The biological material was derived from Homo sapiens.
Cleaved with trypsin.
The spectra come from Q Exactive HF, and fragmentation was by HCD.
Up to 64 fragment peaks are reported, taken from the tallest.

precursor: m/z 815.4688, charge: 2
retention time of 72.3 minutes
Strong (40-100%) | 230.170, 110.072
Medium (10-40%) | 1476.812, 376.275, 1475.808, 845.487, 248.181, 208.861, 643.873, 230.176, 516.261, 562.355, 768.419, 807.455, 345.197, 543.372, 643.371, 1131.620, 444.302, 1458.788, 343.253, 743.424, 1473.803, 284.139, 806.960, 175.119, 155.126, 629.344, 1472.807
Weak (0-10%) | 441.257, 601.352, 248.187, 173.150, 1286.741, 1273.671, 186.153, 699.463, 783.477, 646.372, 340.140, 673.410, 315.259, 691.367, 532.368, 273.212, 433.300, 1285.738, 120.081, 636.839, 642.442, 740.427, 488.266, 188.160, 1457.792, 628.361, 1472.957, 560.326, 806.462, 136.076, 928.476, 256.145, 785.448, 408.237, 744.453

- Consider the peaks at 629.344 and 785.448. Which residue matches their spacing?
  gap=156.104; residue=arginine (R); residue mass=156.101

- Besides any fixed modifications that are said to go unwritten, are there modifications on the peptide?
  Yes. Modification entry: a TMT 6/10/11-plex tag on the N-terminus and a TMT 6/10/11-plex tag on K9.

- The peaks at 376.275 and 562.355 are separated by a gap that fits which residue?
  Observed 186.080, residue mass 186.079, matched to tryptophan (W).

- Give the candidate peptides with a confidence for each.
  - (tmt)-DGNLRPWWK(tmt) [confident, 99%]

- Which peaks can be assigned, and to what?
  m/z 230.170: whole tag
m/z 345.197: b(1)
m/z 376.275: y(1)
m/z 441.257: int. GNLR
m/z 488.266: a(3)
m/z 516.261: b(3)
m/z 562.355: y(2)
m/z 601.352: a(4)
m/z 629.344: b(4)
m/z 643.371: y(8)^2+
m/z 643.873: y(8)^2+ iso1
m/z 768.419: b(5)-NH3
m/z 785.448: b(5)
m/z 806.462: parent-H2O^2+
m/z 806.960: parent-NH3^2+
m/z 807.455: parent-NH3^2+ iso1
m/z 845.487: y(4)
m/z 1285.738: y(8)
m/z 1286.741: y(8) iso1

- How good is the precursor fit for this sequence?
  The error is +2.3 ppm relative to the theoretical m/z of 815.4669.